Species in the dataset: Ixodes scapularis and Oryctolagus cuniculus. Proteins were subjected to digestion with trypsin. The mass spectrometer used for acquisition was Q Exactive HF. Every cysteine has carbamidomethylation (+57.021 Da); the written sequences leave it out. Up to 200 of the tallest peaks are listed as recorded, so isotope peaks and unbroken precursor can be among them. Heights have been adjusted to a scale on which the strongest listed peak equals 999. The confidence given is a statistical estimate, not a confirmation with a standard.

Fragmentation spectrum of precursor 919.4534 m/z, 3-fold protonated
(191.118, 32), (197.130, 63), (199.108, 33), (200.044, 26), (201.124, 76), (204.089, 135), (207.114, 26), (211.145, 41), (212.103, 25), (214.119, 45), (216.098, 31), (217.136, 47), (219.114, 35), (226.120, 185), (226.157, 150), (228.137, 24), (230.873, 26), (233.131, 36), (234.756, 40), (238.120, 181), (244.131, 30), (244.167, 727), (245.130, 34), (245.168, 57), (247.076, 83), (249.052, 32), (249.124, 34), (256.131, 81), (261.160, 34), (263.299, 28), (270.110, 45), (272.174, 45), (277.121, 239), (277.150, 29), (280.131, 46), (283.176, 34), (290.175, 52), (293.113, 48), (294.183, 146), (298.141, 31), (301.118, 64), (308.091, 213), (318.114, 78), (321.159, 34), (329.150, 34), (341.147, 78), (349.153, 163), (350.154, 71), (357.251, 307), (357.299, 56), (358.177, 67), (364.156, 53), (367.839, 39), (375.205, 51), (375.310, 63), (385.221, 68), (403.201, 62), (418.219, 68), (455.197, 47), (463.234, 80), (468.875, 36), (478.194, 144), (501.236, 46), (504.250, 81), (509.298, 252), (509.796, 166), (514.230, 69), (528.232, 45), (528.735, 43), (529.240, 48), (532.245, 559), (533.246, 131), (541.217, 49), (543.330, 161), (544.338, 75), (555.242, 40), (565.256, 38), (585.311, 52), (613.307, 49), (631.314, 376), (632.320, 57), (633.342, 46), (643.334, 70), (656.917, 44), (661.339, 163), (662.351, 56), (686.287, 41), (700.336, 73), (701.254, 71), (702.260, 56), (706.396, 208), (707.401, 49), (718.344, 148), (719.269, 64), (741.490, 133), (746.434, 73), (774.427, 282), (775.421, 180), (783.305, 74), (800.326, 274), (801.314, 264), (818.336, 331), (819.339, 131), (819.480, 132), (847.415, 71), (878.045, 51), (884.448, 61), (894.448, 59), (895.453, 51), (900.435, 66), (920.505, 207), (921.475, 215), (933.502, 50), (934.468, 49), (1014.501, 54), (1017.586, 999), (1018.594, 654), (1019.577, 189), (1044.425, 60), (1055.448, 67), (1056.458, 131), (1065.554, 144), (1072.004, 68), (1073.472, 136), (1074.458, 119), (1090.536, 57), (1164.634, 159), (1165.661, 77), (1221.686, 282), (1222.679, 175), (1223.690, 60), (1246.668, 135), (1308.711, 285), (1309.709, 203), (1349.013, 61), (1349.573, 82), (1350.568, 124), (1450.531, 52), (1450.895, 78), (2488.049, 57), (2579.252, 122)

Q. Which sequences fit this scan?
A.
1) MDATANDVPSAFEVSGFPTLYWLPK (prob. 99%)

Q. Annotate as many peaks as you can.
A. 244.167 (y2) | 357.251 (y3) | 543.330 (y4) | 272.174 (y4++) | 706.396 (y5) | 819.480 (y6) | 1017.586 (y8) | 509.298 (y8++) | 1164.634 (y9) | 1221.686 (y10) | 1308.711 (y11) | 921.475 (y16++) | 247.076 (b2) | 318.114 (b3) | 719.269 (b7) | 818.336 (b8) | 1073.472 (b11) | 1349.573 (b13) | 226.157 (y2-H2O) | 701.254 (b7-H2O) | 800.326 (b8-H2O) | 801.314 (b8-NH3) | 1055.448 (b11-H2O) | 191.118 (int. AF-CO) | 197.130 (int. VP) | 199.108 (int. PT) | 211.145 (int. LP) | 217.136 (int. FP-CO) | 219.114 (int. AF) | 226.120 (int. ATA-H2O) | 238.120 (int. PSA-H2O) | 244.131 (int. ATA) | 245.130 (int. FP) | 249.124 (int. FE-CO) | 256.131 (int. PSA) | 277.121 (int. FE) | 301.118 (int. AND) | 329.150 (int. NDV) | 350.154 (int. YW) | 403.201 (int. PSAF) | 463.234 (int. LYW) | 532.245 (int. PSAFE) | 631.314 (int. PSAFEV) | 661.339 (int. PTLYW) | 774.427 (int. PTLYWL) | 245.168 (y2 13C) | 509.796 (y8++ 13C) | 533.246 (int. PSAFE 13C) | 544.338 (y4 13C) | 632.320 (int. PSAFEV 13C) | 702.260 (b7-H2O 13C) | 707.401 (y5 13C) | 819.339 (b8 13C) | 1018.594 (y8 13C) | 1309.709 (y11 13C) | 1350.568 (b13 13C)

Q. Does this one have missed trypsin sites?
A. None.

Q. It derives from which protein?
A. Protein disulfide-isomerase (8024633, B7P4U1, Ixodes scapularis), residues 417 to 441 (other genes whose proteins hold it: 1).

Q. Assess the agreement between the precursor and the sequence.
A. From the calculated m/z, 919.4474, an error of +6.5 ppm follows.

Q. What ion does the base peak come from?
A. m/z: 1017.586 | Ion: y8 | Description: the last 8 residues (PTLYWLPK), charge 1+